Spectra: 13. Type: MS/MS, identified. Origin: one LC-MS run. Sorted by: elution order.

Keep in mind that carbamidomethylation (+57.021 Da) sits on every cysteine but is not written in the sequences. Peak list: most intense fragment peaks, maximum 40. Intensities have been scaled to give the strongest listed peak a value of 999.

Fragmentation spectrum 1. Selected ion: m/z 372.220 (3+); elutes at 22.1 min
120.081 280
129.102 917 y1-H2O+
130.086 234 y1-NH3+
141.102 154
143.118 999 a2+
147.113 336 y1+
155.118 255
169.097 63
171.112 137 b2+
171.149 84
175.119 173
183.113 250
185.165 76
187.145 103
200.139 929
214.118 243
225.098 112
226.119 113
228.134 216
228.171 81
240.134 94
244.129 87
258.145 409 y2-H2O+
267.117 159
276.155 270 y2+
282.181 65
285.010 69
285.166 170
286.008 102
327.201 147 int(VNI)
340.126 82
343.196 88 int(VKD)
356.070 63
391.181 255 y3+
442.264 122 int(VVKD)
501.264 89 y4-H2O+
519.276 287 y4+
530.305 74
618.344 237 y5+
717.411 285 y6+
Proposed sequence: AVNIVVKDEK (firm, 99%)
Theoretical neutral mass: 1113.6394 Da | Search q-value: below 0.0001 | Observed mass: 1113.638 Da

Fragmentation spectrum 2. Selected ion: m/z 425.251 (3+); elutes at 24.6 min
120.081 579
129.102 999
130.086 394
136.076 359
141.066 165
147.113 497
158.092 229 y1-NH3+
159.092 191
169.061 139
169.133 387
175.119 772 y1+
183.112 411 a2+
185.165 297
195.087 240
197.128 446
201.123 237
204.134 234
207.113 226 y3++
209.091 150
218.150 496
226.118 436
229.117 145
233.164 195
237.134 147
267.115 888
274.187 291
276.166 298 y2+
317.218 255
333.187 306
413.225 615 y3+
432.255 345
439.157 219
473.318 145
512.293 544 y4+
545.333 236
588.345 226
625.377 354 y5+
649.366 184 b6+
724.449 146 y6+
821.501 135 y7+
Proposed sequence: (-17.03)-QVNKPVIVHTR (firm, 99%)
Theoretical neutral mass: 1272.7303 Da | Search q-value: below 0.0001 | Observed mass: 1272.731 Da

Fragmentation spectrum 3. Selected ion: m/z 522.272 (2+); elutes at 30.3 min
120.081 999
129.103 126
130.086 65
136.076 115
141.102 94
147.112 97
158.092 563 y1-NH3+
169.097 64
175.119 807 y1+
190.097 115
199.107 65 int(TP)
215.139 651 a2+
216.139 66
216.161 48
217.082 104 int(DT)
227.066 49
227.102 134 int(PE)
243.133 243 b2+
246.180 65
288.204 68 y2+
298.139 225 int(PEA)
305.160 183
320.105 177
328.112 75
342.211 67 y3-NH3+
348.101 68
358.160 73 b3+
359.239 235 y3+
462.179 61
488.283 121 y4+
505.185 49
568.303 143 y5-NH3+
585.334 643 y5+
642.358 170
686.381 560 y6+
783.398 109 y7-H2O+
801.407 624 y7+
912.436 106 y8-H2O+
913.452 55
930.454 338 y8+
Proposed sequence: IEDTPEALR (firm, 99%)
Theoretical neutral mass: 1042.5295 Da | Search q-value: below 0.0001 | Observed mass: 1042.529 Da

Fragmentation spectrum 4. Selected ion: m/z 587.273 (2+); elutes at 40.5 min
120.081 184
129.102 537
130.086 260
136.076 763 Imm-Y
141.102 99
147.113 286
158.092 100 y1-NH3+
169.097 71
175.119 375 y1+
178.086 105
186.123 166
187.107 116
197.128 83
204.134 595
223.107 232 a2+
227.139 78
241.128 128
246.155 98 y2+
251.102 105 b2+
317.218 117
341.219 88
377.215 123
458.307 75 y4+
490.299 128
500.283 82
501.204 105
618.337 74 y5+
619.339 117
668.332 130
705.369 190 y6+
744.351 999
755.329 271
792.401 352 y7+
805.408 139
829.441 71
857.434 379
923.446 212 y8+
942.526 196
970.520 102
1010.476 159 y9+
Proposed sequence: YSMSSCVIAR (firm, 99%)
Theoretical neutral mass: 1172.5318 Da | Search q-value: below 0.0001 | Observed mass: 1172.531 Da
Probable second peptide in the scan: TRIEEDLLGK (2+, m/z 587.33): 147.113 is y1+; 204.134 is y2+; 317.218 is y3+; 500.283 is b4+; 744.351 is b6+; 857.434 is b7+; 970.520 is b8+

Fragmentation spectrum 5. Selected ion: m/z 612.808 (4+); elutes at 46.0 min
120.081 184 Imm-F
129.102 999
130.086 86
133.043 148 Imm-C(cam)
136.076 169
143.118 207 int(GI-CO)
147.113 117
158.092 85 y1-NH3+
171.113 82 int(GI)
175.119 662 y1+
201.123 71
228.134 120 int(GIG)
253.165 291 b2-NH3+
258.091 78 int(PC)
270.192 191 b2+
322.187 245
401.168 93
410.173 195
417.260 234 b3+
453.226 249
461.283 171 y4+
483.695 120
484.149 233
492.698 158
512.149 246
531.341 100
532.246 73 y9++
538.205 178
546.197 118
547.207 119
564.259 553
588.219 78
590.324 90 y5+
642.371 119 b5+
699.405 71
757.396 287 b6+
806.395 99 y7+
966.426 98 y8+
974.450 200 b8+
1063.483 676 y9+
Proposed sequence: IRFPQDCGIGIKPCSEEGTKR (firm, 99%)
Theoretical neutral mass: 2447.2049 Da | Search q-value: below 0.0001 | Observed mass: 2447.203 Da

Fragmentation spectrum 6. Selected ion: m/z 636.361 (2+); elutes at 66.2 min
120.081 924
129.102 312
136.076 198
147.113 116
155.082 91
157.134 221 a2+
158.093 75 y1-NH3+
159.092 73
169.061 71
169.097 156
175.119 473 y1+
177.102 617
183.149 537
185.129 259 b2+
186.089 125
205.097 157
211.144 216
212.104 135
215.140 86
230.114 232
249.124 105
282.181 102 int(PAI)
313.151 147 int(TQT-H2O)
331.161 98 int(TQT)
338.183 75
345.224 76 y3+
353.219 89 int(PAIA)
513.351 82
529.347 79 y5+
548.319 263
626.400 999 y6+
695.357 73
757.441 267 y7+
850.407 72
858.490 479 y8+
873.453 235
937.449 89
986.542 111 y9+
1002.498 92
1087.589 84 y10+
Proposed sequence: LATQTMPAIAVR (firm, 99%)
Theoretical neutral mass: 1270.7067 Da | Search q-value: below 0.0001 | Observed mass: 1270.707 Da

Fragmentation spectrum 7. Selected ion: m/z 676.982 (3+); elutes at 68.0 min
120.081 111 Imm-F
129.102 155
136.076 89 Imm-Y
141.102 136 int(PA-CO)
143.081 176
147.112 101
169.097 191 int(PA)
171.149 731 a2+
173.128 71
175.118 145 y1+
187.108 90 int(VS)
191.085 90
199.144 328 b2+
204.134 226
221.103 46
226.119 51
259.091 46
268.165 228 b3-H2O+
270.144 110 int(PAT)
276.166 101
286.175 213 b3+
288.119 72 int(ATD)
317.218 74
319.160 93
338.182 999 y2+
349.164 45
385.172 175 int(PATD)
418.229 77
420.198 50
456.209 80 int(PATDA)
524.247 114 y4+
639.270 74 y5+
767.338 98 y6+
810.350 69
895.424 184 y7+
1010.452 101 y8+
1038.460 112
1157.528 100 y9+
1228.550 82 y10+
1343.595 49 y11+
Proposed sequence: VVSMPATDAFDKQDADYR (firm, 99%)
Theoretical neutral mass: 2027.9259 Da | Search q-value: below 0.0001 | Observed mass: 2027.924 Da

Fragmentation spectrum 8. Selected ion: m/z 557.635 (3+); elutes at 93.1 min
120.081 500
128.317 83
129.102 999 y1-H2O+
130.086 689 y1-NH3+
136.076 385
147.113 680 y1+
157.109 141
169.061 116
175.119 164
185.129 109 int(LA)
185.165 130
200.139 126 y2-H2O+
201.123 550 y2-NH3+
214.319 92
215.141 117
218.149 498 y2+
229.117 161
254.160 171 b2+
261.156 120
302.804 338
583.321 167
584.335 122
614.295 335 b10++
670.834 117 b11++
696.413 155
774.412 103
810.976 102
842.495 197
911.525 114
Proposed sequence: RPEMRDELAELLAK (good, 90%)
Theoretical neutral mass: 1669.8821 Da | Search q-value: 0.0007 | Observed mass: 1669.883 Da

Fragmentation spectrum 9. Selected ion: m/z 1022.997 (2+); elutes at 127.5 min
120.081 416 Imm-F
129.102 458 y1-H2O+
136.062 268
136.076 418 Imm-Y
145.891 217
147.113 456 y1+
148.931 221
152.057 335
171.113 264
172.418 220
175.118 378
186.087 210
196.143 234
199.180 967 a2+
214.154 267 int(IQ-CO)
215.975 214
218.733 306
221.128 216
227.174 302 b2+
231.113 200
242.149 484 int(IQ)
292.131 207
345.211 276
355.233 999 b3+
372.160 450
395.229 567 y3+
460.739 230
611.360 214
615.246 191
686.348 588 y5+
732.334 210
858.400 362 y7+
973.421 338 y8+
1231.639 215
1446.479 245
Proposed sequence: LIQLM(+15.99)NETLDGDYQTFK (good, 90%)
Theoretical neutral mass: 2043.9823 Da | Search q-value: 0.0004 | Observed mass: 2043.979 Da

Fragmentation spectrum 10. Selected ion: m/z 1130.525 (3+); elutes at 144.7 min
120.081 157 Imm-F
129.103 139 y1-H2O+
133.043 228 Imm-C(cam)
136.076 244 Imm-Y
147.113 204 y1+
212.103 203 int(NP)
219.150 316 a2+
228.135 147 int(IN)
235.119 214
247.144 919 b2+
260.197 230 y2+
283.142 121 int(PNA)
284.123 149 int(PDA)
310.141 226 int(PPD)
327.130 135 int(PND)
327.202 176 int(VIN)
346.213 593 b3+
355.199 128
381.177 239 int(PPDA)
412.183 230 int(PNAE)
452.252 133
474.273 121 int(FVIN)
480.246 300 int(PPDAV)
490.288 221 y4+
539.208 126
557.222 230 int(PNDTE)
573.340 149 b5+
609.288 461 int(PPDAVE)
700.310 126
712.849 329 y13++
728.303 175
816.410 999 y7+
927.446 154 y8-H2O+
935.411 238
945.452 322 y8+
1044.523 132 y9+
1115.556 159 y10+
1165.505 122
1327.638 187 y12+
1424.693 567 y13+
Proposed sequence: VFVINPGTPNAECGVSYCPPDAVEPNDTEIK (good, 90%)
Theoretical neutral mass: 3388.5592 Da | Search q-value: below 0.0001 | Observed mass: 3388.553 Da

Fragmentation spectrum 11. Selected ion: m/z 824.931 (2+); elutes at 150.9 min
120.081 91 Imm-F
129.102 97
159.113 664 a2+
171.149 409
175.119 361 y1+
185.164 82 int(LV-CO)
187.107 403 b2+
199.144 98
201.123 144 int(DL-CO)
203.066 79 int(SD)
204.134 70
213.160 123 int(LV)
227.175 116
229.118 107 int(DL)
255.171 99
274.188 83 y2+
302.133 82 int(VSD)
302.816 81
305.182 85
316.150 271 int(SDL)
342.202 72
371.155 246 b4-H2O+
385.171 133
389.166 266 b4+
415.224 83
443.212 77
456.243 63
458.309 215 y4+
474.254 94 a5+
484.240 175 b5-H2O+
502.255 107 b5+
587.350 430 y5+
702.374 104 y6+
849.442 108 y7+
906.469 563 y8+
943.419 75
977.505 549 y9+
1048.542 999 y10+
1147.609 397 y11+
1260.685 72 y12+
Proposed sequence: SVSDLVAAGFDEAIVR (firm, 99%)
Theoretical neutral mass: 1647.8468 Da | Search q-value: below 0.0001 | Observed mass: 1647.847 Da

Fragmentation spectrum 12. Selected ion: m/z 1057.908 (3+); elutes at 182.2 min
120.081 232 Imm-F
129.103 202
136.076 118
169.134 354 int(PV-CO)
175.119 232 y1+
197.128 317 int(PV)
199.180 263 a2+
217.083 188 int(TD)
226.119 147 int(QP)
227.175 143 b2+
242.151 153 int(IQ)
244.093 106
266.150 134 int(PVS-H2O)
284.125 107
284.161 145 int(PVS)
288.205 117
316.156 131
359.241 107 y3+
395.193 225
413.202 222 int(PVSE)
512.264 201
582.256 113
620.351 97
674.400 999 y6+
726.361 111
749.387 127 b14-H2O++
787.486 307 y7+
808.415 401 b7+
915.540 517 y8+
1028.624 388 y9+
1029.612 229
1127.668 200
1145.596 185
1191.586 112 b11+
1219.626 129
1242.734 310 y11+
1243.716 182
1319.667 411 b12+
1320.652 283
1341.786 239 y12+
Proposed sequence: IITDVHEPSQAQPVSEVVDVIQLPAFLAR (good, 90%)
Theoretical neutral mass: 3170.6976 Da | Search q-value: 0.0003 | Observed mass: 3170.702 Da

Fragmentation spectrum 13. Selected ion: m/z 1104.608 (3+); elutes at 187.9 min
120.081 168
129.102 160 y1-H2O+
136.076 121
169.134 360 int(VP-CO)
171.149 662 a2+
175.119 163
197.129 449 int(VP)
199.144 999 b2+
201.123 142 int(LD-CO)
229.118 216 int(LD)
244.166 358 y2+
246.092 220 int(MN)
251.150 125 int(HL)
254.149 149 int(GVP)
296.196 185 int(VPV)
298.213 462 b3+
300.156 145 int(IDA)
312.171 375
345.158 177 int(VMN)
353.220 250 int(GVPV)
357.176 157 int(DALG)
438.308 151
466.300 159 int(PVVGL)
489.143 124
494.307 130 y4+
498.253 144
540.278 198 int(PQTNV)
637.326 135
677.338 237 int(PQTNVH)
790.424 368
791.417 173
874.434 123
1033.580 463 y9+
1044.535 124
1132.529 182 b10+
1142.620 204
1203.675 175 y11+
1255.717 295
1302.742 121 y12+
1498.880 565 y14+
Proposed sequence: VVVMNMETLDIIDALGVPVVGLPQTNVHLPK (good, 90%)
Theoretical neutral mass: 3310.8033 Da | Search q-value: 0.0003 | Observed mass: 3310.802 Da

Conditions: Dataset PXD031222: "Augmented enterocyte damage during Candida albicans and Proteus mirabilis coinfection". The study covers Candida albicans and Proteus mirabilis HI4320. The sample: strain: HI4320; medium: KBM cell culture medium; treatment: none (unconditioned medium); time: 5 h. Proteins were cut into peptides with trypsin. Tandem mass spectra were obtained on Q Exactive HF.